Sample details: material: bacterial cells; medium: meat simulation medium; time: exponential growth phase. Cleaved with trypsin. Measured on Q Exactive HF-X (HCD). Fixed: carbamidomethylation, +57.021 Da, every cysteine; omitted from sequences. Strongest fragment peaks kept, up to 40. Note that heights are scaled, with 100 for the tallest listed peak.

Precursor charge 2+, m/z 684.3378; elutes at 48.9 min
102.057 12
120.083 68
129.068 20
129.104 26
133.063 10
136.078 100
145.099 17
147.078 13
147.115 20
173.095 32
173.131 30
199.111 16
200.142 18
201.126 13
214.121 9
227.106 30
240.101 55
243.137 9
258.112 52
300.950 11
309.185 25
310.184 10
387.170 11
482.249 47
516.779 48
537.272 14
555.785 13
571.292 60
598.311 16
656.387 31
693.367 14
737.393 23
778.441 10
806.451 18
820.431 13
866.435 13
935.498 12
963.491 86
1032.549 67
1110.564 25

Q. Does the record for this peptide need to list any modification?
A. No, none.

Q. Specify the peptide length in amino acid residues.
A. Residues: 11.

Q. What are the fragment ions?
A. 963.491 -> y8, 120.083 -> imm F, 240.101 -> b2-18, 258.112 -> b2, 482.249 -> y8^2, 129.104 -> y1-18, 1110.564 -> y9, 737.393 -> y6, 147.115 -> y1, 537.272 -> y4, 555.785 -> y9^2, 866.435 -> y7, 102.057 -> a1, 387.170 -> b3-18

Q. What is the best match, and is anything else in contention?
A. EQFPESIDQFK
ID confidence: 0.99

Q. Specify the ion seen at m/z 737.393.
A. Peak at m/z 737.393, assigned y6: the last 6 residues (SIDQFK), charge 1+.

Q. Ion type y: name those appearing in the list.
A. y1, y4, y6, y7, y8 and y9.